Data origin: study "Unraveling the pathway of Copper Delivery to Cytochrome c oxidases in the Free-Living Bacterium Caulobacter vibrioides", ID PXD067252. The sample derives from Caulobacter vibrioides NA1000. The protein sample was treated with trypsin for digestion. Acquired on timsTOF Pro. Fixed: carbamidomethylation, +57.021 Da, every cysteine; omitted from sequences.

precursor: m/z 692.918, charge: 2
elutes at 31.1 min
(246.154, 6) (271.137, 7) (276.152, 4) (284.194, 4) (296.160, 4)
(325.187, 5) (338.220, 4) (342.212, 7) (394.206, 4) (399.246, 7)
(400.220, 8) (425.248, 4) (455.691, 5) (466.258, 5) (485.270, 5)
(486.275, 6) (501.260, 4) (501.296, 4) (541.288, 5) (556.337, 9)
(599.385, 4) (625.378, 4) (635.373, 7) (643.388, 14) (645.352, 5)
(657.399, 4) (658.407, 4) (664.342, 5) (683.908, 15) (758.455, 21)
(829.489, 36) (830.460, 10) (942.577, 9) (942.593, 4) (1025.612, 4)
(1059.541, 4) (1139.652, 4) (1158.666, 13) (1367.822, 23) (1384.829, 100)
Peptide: VKNTLATVQALAR
P(correct): 0.99
Mods: none
Calculated monoisotopic mass: 1383.8198 Da
Explained intensity: 62%
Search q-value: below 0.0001
From protein: histidine kinase (CCNA_03003, A0A0H3CB64)
Location: 373-385
Species: Caulobacter vibrioides
Peak identities:
246.15 → y2
657.40 → y6
758.46 → y7
829.49 → y8
942.58 → y9
643.39 → y12 2+
342.21 → b3
556.34 → b5
1025.61 → y10-H2O
1139.65 → y11-H2O
325.19 → b3-NH3
425.25 → b4-H2O
683.91 → prec-H2O 2+
1384.83 → prec
400.22 → internal-NTLA